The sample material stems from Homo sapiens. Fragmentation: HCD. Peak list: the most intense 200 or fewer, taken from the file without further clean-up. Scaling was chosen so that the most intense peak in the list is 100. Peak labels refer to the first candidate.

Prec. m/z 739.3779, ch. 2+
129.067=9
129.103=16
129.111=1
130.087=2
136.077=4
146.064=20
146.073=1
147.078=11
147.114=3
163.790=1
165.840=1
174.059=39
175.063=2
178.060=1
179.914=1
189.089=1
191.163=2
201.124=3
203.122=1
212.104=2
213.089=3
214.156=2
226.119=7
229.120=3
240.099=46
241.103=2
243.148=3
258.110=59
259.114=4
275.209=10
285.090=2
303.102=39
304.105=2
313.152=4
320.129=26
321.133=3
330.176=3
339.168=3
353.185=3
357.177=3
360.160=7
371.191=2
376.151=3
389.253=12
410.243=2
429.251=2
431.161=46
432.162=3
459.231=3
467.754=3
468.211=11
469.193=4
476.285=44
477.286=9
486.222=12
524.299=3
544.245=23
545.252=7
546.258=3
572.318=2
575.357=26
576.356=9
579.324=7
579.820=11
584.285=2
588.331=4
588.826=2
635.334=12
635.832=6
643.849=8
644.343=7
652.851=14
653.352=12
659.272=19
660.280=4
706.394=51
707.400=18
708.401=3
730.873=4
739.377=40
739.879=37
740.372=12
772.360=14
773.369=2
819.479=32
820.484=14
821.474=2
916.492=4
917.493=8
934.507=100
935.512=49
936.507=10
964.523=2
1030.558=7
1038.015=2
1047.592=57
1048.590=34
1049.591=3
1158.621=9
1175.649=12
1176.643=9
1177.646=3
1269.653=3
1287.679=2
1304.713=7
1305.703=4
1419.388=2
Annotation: y1 (147.114), y2 (275.209), y3 (389.253), y4 (476.285), y5 (575.357), y6 (706.394), y7 (819.479), y7++ (410.243), y8 (934.507), y8++ (467.754), y9 (1047.592), y9++ (524.299), y10 (1175.649), y10++ (588.331), y11++ (652.851), b1 (174.059), b2 (303.102), b3 (431.161), b4 (544.245), b5 (659.272), b6 (772.360), y1-H2O (129.103), y1-NH3 (130.087), y8-H2O (916.492), y9-NH3 (1030.558), y10-NH3 (1158.621), y10-H2O++ (579.324), y10-NH3++ (579.820), y11-H2O++ (643.849), y11-NH3++ (644.343), b2-H2O (285.090), a1 (146.064), precursor++ (739.377), ID-CO internal (201.124), ID internal (229.120), EQ-H2O internal (240.099), NK internal (243.148), EQ internal (258.110), SNK internal (330.176), EQI-H2O internal (353.185), QID internal (357.177), DIM internal (360.160), EQI internal (371.191), VSNK internal (429.251), DIMV internal (459.231), EQID internal (486.222), b1 M+1 (175.063), EQ-H2O internal M+1 (241.103), EQ internal M+1 (259.114), b2 M+1 (304.105), b3 M+1 (432.162), y4 M+1 (477.286), b4 M+1 (545.252), b4 M+2 (546.258), y5 M+1 (576.356), y11++ M+1 (653.352), b5 M+1 (660.280), y6 M+1 (707.400), y6 M+2 (708.401), precursor++ M+1 (739.879), b6 M+1 (773.369), y7 M+1 (820.484), y8 M+1 (935.512), y8 M+2 (936.507), y9 M+1 (1048.590), y9 M+2 (1049.591), y10 M+1 (1176.643), y10 M+2 (1177.646)
Likeliest peptide: (ac)-MEQIDIMVSNKK (high, 99%)
Modifications: acetylation on the N-terminus | Formula: C62H108N16O21S2 | Cleavages seen: 11 of 11 | Observed mass: 1476.741 Da | Order not shown by the fragments: none